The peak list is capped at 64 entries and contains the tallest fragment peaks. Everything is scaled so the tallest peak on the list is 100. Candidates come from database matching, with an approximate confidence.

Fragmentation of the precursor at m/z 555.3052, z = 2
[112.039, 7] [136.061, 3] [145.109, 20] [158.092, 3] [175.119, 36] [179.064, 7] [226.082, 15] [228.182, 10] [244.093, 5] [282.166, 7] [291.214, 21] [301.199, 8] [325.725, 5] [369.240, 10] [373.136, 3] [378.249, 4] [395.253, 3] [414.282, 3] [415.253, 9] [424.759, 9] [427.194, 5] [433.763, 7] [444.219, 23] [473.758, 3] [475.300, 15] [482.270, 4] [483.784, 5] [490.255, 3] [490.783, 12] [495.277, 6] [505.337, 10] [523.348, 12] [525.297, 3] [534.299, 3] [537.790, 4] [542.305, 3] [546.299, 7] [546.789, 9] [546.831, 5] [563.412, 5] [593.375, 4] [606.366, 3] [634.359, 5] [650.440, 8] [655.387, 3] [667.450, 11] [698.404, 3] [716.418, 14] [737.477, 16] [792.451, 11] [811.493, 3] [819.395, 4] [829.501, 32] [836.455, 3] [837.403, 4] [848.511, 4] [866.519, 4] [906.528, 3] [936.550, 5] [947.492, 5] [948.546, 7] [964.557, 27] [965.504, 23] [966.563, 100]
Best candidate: [+42.0106]-SNESSK[+144.1021]K[+144.1021]
Conf.: 99%
Modified residues: acetylation on the N-terminus, an iTRAQ 4-plex tag on K6 and an iTRAQ 4-plex tag on K7
Elemental formula: C40[13C]6H80N12[15N]2O17
Intensity explained: 26%
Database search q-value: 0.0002
Protein match: ADP/ATP translocase 4 (Slc25a31, Q3V132)
Assignments: 145.109 [cleaved tag], 226.082 [b2-H2O], 244.093 [b2], 291.214 [y1], 369.240 [y4²⁺], 373.136 [b3], 424.759 [y5-H2O²⁺], 433.763 [y5²⁺], 482.270 [y6-NH3²⁺], 490.783 [y6²⁺], 546.299 [prec-H2O²⁺], 546.789 [prec-NH3²⁺], 563.412 [y2], 650.440 [y3], 737.477 [y4], 819.395 [b6], 848.511 [y5-H2O], 866.519 [y5]

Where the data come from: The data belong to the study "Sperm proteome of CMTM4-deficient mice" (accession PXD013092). The biological material was derived from Mus musculus. Conditions of this sample: material: sperm; itraq mix: Cmtm4 knockout and wild type. Proteolytic enzyme: trypsin. The measurements were made on Q Exactive.